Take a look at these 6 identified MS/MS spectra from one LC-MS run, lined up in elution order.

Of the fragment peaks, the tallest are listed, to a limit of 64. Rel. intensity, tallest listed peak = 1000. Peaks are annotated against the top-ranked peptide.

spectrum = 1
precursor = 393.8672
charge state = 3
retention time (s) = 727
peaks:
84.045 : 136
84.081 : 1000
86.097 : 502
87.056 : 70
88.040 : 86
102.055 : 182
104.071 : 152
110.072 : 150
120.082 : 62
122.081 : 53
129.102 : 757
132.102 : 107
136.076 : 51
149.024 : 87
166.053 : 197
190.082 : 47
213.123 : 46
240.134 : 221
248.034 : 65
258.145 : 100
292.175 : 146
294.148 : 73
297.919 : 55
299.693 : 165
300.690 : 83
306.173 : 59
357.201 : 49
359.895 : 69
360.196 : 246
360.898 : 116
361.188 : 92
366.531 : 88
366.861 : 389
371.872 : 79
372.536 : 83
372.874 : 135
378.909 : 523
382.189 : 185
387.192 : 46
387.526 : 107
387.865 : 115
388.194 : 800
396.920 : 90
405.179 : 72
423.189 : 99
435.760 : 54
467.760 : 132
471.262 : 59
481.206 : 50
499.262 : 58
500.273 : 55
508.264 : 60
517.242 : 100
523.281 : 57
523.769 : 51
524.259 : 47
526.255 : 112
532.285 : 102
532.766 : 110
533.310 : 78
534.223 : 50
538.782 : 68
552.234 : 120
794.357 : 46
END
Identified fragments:
y1 166.053
y2 294.148
y3 423.189
y4 552.234
y6 794.357
y8(2+) 526.255
b2 258.145
y3-18 405.179
y4-18 534.223
y8-18(2+) 517.242
b2-18 240.134
b5-17(2+) 306.173
b8-17(2+) 499.262
precursor-64(3+) 372.536
precursor-18(3+) 387.865
precursor-17(3+) 388.194
internal-EKEL 500.273
immonium E-18 84.045
immonium K-17 84.081
immonium L/I 86.097
immonium E 102.055
Possible identities:
  KEKELEEKM[+15.9949], firm, 99%
Calculated monoisotopic mass: 1178.5853 Da | Matched intensity: 44% | Bond coverage: 7 of 8 | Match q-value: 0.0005 | Source protein: Structural maintenance of chromosomes protein 6 (SMC6, Q96SB8) | Order taken from the database: E4-L5

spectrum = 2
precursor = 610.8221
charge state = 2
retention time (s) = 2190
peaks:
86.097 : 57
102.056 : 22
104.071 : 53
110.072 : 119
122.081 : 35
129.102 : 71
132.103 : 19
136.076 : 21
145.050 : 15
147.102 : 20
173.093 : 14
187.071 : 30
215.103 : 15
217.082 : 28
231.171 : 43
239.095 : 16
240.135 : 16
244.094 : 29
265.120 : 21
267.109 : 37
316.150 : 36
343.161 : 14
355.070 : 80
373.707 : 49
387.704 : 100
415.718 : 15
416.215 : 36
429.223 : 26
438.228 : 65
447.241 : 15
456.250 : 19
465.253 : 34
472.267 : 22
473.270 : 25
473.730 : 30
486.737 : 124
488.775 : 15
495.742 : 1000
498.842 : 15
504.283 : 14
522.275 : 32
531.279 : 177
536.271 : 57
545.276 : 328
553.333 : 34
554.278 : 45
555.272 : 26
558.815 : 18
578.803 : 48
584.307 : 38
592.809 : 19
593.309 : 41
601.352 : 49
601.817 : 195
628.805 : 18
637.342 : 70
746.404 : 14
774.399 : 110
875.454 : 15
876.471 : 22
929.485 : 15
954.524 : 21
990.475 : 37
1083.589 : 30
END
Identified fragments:
y1 132.103
y2 231.171
y4 447.241
y5 584.307
y8 954.524
y9 1083.589
b2 267.109
b5 637.342
b6 774.399
b6(2+) 387.704
b7 875.454
b7(2+) 438.228
b8 990.475
b8(2+) 495.742
b9(2+) 545.276
b7-18(2+) 429.223
b8-18(2+) 486.737
b9-18(2+) 536.271
a6 746.404
precursor-18(2+) 601.817
internal-DV 215.103
internal-TD 217.082
internal-TDV 316.150
immonium L/I 86.097
immonium E 102.056
immonium H 110.072
Possible identities:
  HERTIHTDVL, firm, 99%
Calculated monoisotopic mass: 1219.6309 Da | Matched intensity: 68% | Bond coverage: 7 of 9 | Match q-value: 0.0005 | Order taken from the database: R3-I5

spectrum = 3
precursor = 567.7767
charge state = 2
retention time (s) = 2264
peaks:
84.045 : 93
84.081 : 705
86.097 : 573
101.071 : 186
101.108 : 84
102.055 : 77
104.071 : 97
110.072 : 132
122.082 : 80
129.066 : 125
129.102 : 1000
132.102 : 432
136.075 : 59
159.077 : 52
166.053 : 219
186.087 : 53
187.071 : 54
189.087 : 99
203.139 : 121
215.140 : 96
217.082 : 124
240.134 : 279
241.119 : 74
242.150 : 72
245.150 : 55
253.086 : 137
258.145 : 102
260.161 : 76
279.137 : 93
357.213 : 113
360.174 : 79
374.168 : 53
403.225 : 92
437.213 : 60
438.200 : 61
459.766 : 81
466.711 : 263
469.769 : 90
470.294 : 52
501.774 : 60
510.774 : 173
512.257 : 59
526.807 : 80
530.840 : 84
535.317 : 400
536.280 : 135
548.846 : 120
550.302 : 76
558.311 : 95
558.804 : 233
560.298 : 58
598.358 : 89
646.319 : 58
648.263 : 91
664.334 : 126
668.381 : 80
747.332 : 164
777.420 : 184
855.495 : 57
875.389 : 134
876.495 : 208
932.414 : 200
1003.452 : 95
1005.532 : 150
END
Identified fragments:
y1 132.102
y2 203.139
y3 260.161
b2 258.145
b5 648.263
b6 747.332
b6(2+) 374.168
b7 875.389
b7(2+) 438.200
b8 932.414
b8(2+) 466.711
b9 1003.452
y3-18 242.150
b2-18 240.134
b2-17 241.119
a1 101.108
immonium E-18 84.045
immonium K-17 84.081
immonium L/I 86.097
immonium Q 101.071
immonium E 102.055
Possible identities:
  KEM[+15.9949]QDVQGAL, firm, 99%
Calculated monoisotopic mass: 1133.5387 Da | Matched intensity: 41% | Bond coverage: 6 of 9 | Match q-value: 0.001 | Source protein: UDP-N-acetylglucosamine--peptide N-acetylglucosaminyltransferase 110 kDa subunit (OGT, O15294) | Order taken from the database: K1-E2, M3-D5
Probable co-eluting peptide: KEVLQKEM[+15.9949]L, charge 2, m/z 567.32; its peaks: y2 279.137, b3 357.213, b4 470.294, b5 598.358, y5 664.334, y6 777.420, b7 855.495, y8 1005.532

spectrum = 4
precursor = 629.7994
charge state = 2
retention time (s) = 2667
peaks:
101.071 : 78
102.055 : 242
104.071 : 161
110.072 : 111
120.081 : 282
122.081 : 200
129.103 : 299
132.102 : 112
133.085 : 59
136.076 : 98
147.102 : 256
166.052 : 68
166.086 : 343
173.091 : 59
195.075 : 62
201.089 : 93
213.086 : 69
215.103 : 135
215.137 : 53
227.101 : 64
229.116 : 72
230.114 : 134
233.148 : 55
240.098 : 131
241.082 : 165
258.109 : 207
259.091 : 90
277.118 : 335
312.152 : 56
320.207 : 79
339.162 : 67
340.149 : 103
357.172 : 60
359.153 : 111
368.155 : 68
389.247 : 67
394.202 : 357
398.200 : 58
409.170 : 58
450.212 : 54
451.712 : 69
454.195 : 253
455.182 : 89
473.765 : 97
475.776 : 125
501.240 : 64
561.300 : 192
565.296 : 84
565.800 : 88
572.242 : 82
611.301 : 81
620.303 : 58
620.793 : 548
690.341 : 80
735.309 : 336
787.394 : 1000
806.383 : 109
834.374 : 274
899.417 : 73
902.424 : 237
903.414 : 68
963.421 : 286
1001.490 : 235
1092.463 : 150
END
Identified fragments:
y1 132.102
y2 233.148
y3 389.247
y5 561.300
y6 690.341
y7 787.394
y7(2+) 394.202
y8 902.424
y8(2+) 451.712
y9 1001.490
y9(2+) 501.240
b2 258.109
b3 357.172
y2-18 215.137
b2-18 240.098
b2-17 241.082
b3-18 339.162
b3-17 340.149
b4-18 454.195
b4-17 455.182
a1 101.071
a2 230.114
precursor-18(2+) 620.793
internal-DP 213.086
internal-VD 215.103
internal-PE 227.101
internal-EV 229.116
immonium E 102.055
Possible identities:
  QEVDPEGDRTI, firm, 99%
Calculated monoisotopic mass: 1257.5837 Da | Matched intensity: 50% | Bond coverage: 8 of 10 | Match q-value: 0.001 | Source protein: Interferon-induced GTP-binding protein Mx1 (MX1, P20591) | Order taken from the database: Q1-E2, G7-D8

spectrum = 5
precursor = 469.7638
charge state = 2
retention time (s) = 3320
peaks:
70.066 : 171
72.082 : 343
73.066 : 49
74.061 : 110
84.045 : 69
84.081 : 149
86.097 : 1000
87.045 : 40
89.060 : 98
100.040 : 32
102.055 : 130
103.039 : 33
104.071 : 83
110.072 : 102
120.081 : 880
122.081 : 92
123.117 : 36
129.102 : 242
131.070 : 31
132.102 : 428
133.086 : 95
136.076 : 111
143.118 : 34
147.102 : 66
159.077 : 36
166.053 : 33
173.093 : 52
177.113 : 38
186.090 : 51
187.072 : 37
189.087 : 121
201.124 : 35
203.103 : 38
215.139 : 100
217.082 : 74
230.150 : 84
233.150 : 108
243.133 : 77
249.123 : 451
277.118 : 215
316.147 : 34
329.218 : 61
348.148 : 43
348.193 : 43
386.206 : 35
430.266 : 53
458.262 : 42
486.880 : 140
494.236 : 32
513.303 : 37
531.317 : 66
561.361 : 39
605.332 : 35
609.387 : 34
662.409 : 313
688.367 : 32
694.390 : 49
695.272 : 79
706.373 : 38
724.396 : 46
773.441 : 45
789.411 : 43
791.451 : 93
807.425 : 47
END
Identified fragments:
y1 132.102
y2 233.150
y5 561.361
y6 662.409
y7 791.451
b2 277.118
b5 605.332
b6 706.373
b7 807.425
y2-18 215.139
y7-18 773.441
b6-18 688.367
b7-18 789.411
a2 249.123
internal-VT 201.124
internal-TT 203.103
internal-TK 230.150
internal-TKV 329.218
internal-TKVT 430.266
internal-ETKV 458.262
immonium V 72.082
immonium T 74.061
immonium E-18 84.045
immonium K-17 84.081
immonium L/I 86.097
immonium E 102.055
immonium F 120.081
Possible identities:
  FETKVTTL, firm, 99%
Calculated monoisotopic mass: 937.5120 Da | Matched intensity: 67% | Bond coverage: 6 of 7 | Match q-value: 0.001 | Source protein: Mitochondrial-processing peptidase subunit alpha (PMPCA, Q10713) | Order taken from the database: K4-V5

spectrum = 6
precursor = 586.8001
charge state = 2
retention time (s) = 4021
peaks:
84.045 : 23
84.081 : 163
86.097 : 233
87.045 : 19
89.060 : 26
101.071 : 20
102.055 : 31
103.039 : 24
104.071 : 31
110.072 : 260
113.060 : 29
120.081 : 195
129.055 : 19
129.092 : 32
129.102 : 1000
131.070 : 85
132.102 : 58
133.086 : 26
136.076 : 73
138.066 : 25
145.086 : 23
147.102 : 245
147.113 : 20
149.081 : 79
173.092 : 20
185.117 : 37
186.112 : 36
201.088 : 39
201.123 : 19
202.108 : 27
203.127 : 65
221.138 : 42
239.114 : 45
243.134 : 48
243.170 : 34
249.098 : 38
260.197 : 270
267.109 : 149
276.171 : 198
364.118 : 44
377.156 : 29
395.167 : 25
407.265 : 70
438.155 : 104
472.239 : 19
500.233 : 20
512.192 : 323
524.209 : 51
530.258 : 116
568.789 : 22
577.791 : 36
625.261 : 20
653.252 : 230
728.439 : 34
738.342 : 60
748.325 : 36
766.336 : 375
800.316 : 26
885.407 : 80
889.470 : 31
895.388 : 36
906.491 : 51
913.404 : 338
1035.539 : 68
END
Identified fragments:
y1 132.102
y2 260.197
y3 407.265
y7 906.491
y8 1035.539
b2 267.109
b3 395.167
b4 524.209
b5 653.252
b6 766.336
b7 913.404
y2-17 243.170
y7-17 889.470
b2-18 249.098
b3-18 377.156
b6-18 748.325
b7-18 895.388
a2 239.114
a5 625.261
a6 738.342
a7 885.407
precursor-18(2+) 577.791
internal-EI 243.134
internal-FK 276.171
internal-QEEI 500.233
immonium E-18 84.045
immonium K-17 84.081
immonium L/I 86.097
immonium Q 101.071
immonium E 102.055
immonium H 110.072
immonium F 120.081
Possible identities:
  HEQEEIFKL, firm, 99%
Calculated monoisotopic mass: 1171.5873 Da | Matched intensity: 55% | Bond coverage: 8 of 8 | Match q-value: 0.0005 | Order taken from the database: none

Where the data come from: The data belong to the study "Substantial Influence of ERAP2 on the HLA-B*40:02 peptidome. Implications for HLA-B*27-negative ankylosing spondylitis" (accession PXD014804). Organism(s): Homo sapiens. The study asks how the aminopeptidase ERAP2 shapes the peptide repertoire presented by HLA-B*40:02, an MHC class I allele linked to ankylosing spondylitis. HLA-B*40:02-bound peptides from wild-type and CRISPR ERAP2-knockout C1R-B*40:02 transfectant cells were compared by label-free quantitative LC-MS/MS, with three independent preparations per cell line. Proteolytic digestion was not part of the sample preparation. Data were collected with HCD fragmentation on Q Exactive.